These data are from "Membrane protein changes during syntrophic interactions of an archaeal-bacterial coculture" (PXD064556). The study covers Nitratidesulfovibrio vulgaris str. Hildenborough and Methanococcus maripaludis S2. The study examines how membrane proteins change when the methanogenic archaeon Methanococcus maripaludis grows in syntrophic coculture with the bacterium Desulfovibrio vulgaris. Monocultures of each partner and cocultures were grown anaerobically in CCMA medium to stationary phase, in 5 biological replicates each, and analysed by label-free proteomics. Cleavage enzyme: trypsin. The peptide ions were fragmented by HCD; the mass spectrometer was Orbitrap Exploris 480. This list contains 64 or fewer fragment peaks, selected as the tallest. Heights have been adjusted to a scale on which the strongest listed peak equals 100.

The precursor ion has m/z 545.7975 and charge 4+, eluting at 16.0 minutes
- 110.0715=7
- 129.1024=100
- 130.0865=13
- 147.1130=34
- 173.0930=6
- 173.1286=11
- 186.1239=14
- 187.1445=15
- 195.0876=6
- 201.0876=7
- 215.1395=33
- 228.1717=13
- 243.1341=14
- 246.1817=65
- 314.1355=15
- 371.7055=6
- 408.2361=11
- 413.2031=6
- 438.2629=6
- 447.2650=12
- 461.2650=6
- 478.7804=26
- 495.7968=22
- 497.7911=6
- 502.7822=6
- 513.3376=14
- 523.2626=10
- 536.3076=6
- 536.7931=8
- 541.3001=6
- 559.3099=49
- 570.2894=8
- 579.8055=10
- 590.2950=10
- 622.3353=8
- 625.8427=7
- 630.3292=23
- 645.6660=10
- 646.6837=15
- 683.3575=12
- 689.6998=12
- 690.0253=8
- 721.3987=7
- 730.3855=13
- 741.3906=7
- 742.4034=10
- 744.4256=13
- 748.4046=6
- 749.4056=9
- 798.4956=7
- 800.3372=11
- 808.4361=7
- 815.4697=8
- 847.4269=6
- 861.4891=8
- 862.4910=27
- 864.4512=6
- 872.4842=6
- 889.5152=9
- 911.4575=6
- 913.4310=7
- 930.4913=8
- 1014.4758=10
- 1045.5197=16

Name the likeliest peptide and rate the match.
{"LEGHGKVSITLDDAGKPTDVK": 0.99}

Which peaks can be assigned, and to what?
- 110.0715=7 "imm. H"
- 129.1024=100 "y1-H2O"
- 130.0865=13 "y1-NH3"
- 147.1130=34 "y1"
- 173.0930=6 "unassigned"
- 173.1286=11 "unassigned"
- 186.1239=14 "internal GK"
- 187.1445=15 "unassigned"
- 195.0876=6 "internal GH"
- 201.0876=7 "unassigned"
- 215.1395=33 "a2"
- 228.1717=13 "y2-H2O"
- 243.1341=14 "b2"
- 246.1817=65 "y2"
- 314.1355=15 "internal PTD"
- 371.7055=6 "unassigned"
- 408.2361=11 "y8^2"
- 413.2031=6 "internal PTDV"
- 438.2629=6 "unassigned"
- 447.2650=12 "unassigned"
- 461.2650=6 "b9^2"
- 478.7804=26 "unassigned"
- 495.7968=22 "unassigned"
- 497.7911=6 "unassigned"
- 502.7822=6 "b10-H2O^2"
- 513.3376=14 "unassigned"
- 523.2626=10 "y10^2"
- 536.3076=6 "unassigned"
- 536.7931=8 "unassigned"
- 541.3001=6 "unassigned"
- 559.3099=49 "y5"
- 570.2894=8 "unassigned"
- 579.8055=10 "y11^2"
- 590.2950=10 "unassigned"
- 622.3353=8 "b6"
- 625.8427=7 "b12^2"
- 630.3292=23 "y12^2"
- 645.6660=10 "b19^3"
- 646.6837=15 "y19^3"
- 683.3575=12 "b13^2"
- 689.6998=12 "y20^3"
- 690.0253=8 "unassigned"
- 721.3987=7 "b7"
- 730.3855=13 "y14^2"
- 741.3906=7 "unassigned"
- 742.4034=10 "unassigned"
- 744.4256=13 "y7"
- 748.4046=6 "unassigned"
- 749.4056=9 "unassigned"
- 798.4956=7 "unassigned"
- 800.3372=11 "unassigned"
- 808.4361=7 "b8"
- 815.4697=8 "y8"
- 847.4269=6 "unassigned"
- 861.4891=8 "unassigned"
- 862.4910=27 "unassigned"
- 864.4512=6 "unassigned"
- 872.4842=6 "y17^2"
- 889.5152=9 "unassigned"
- 911.4575=6 "unassigned"
- 913.4310=7 "unassigned"
- 930.4913=8 "y9"
- 1014.4758=10 "unassigned"
- 1045.5197=16 "y10"

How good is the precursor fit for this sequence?
Using the theoretical m/z of 545.7944, one obtains an error of +5.7 ppm.

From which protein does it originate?
F420-non-reducing hydrogenase subunit alpha (vhuA, Q6LWL5, Methanococcus maripaludis), residues 12 to 32.

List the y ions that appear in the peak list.
y1, y2, y5, y7, y8, y9, y10, y11, y12, y14, y17, y19 and y20.

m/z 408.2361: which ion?
m/z 408.2361 corresponds to y8^2, i.e. the last 8 residues (AGKPTDVK), charge 2+.